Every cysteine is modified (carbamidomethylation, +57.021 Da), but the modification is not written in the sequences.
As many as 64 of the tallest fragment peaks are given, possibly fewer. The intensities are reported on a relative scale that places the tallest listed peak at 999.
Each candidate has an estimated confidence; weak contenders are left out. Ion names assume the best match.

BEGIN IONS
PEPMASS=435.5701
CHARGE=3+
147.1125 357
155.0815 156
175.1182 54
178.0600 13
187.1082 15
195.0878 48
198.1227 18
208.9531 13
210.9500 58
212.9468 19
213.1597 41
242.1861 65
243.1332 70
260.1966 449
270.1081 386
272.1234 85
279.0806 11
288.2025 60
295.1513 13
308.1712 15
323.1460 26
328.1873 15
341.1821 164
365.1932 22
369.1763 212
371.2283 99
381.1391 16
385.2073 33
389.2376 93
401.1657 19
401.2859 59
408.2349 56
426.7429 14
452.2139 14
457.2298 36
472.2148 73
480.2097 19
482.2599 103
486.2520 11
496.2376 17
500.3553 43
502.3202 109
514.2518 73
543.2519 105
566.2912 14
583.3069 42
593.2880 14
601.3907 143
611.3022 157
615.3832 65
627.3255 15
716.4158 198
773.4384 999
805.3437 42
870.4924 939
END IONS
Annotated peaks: 175.1182 is y1 +R | 288.2025 is y2 +I | 401.2859 is y3 +L | 500.3553 is y4 +V | 615.3832 is y5 +D | 472.2148 is b4 | 543.2519 is b5 +A | 805.3437 is b7 +FD | 566.2912 is y10-NH3++
ID: RAEDAFDVLIR, probability 0.90
Chemical formula: C57H93N17O18 | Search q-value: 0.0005 | From protein: Putative methyltransferase spot-1 (spot-1, Q10950) | Protein positions: 334-344 | Protein's organism: Caenorhabditis elegans | Measured neutral mass: 1303.688 Da | Residues whose order the peaks leave open: R1-D4

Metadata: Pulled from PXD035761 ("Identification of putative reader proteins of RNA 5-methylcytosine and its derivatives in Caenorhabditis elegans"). The analysed material came from Caenorhabditis elegans. Digestion protease: trypsin. Recorded on Q Exactive. Note that fragments of known charge are reported as if singly charged.